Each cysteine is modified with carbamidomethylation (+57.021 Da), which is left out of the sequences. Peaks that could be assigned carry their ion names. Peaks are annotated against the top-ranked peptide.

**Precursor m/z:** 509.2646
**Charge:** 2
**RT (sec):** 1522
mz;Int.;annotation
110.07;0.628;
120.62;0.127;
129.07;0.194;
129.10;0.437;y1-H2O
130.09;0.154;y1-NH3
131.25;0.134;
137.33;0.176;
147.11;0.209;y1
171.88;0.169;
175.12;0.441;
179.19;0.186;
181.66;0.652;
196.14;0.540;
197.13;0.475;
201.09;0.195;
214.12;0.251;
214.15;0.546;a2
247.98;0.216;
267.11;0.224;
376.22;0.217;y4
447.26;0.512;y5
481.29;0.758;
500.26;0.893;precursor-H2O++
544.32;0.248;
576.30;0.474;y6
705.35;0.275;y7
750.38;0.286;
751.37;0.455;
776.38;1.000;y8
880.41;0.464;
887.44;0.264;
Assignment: QIAEEAGTAK
Certainty: secure, 99%
Other possibilities: none
Mods: none; Elemental formula: C42H72N12O17; Precursor mass error: +0.8 ppm; Intensity explained: 40%; Bonds covered: 6 of 9; Protein match: Probable transcriptional regulatory protein (Probably AsnC-family) (Rv3050c, I6XG13); Observed mass: 1016.515 Da; Order not shown by the fragments: Q1-I2, G7-A9

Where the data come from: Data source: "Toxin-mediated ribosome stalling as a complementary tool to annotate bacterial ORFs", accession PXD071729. In terms of species, the sample is from Mycobacterium tuberculosis H37Rv. The digestion used trypsin. Spectra were acquired on Orbitrap Eclipse.